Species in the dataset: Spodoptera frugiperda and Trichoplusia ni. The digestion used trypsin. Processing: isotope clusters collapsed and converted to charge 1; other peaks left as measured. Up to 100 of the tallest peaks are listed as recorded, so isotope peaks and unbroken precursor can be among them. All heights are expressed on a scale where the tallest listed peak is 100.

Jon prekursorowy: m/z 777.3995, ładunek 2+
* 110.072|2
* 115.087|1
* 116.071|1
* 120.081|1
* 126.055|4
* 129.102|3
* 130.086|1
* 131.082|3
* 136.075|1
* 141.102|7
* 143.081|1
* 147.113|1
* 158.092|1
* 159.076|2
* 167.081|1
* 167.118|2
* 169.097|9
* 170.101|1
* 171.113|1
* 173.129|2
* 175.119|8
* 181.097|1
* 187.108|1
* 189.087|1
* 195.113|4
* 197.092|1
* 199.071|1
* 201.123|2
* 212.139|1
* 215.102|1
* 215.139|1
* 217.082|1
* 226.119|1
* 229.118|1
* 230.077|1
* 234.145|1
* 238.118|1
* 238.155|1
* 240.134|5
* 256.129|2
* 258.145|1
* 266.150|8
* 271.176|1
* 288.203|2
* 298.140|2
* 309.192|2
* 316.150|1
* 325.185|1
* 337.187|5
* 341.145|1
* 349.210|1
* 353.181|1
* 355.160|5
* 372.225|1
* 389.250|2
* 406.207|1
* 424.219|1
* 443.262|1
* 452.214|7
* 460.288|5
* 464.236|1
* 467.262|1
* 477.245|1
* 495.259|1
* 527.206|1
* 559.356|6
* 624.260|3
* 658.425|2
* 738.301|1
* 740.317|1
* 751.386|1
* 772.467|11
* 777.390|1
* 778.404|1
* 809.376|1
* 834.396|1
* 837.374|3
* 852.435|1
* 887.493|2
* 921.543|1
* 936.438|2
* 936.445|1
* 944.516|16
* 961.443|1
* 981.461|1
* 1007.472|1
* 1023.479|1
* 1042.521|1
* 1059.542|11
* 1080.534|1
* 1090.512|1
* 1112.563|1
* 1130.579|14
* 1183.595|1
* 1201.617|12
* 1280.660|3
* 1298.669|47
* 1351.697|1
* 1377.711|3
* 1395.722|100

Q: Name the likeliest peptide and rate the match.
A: SAPPAADGDNVVATLR [high, 99%]

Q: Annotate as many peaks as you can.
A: int AA-CO 115.087, a2 131.082, int AP-CO 141.102, int AA 143.081, y1-NH3 158.092, b2 159.076, int PP-CO 167.118, int AP 169.097, int AP 13C 170.101, int VA 171.113, y1 175.119, int PP 195.113, int TL 215.139, int DN 230.077, b3-H2O 238.118, int PAA 240.134, b3 256.129, int APP 266.150, y2-NH3 271.176, y2 288.203, a4 325.185, int APPA 337.187, b4 353.181, int PAAD 355.160, y3-NH3 372.225, y3 389.250, b5-H2O 406.207, b5 424.219, y4-NH3 443.262, int PPAAD 452.214, y4 460.288, a6 467.262, b6-H2O 477.245, b6 495.259, int PAADGD 527.206, y5 559.356, y6 658.425, y7 772.467, y8 887.493, y9 944.516, y10-NH3 1042.521, y10 1059.542, y11-H2O 1112.563, y11 1130.579, y12-H2O 1183.595, y12 1201.617, y13-H2O 1280.660, y13 1298.669, y14-H2O 1377.711, y14 1395.722

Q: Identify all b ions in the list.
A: b2, b3, b4, b5 and b6.

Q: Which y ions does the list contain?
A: y1, y2, y3, y4, y5, y6, y7, y8, y9, y10, y11, y12, y13 and y14.

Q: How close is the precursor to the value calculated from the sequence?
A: Calculated m/z 777.3995 implies an error of -0.1 ppm.

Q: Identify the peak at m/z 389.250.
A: The ion y3 gives the peak at m/z 389.250; it corresponds to the last 3 residues (TLR), charge 1+.